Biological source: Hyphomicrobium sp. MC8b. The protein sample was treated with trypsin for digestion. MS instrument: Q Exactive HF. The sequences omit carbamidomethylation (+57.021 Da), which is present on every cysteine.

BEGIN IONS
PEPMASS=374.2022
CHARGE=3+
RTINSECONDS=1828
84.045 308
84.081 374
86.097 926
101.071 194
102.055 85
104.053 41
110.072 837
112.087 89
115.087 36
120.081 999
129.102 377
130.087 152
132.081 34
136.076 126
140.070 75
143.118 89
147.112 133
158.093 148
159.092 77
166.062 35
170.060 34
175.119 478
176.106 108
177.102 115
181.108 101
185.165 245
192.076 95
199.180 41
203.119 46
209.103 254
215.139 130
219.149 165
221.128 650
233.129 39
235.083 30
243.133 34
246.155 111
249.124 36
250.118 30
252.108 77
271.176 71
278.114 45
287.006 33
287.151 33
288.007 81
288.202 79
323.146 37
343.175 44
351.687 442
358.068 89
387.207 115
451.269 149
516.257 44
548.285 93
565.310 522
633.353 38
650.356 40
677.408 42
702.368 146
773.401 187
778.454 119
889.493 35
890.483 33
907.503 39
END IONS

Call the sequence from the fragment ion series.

The precursor at m/z 374.2022 with charge 3+ has a neutral mass of 1119.585 Da.

y ladder (C-terminus first), start = water + proton (19.018):
y1 175.119: +156.101 = R
y2 288.202: +113.083 = L/I
y3 451.269: +163.067 = Y
y4 565.310: +114.041 = N
y5 702.368: +137.058 = H
y6 773.401: +71.033 = A
The last y ion falls 347.19 short of MH+, which corresponds to residues not identified by this step

Reading, N- to C-terminus: (347.19 Da)AHNYLR (unresolved stretches are given as masses). Mass does not tell L from I, so L stands for either.

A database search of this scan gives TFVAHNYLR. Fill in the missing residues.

347.19 = TFV (calculated 347.185)
Peptide mass: 1119.583 Da (calculated).

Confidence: 0.99
Annotated peaks: 175.12 (y1) | 288.20 (y2) | 451.27 (y3) | 565.31 (y4) | 702.37 (y5) | 351.69 (y5^2) | 773.40 (y6) | 387.21 (y6^2) | 249.12 (b2) | 158.09 (y1-NH3) | 271.18 (y2-NH3) | 548.29 (y4-NH3) | 343.18 (y5-NH3^2) | 221.13 (a2) | 181.11 (int(AH-CO)) | 209.10 (int(AH)) | 250.12 (int(NY-CO)) | 252.11 (int(HN)) | 278.11 (int(NY)) | 323.15 (int(AHN)) | 86.10 (immonium L/I) | 110.07 (immonium H) | 112.09 (immonium R-NH3) | 120.08 (immonium F) | 136.08 (immonium Y)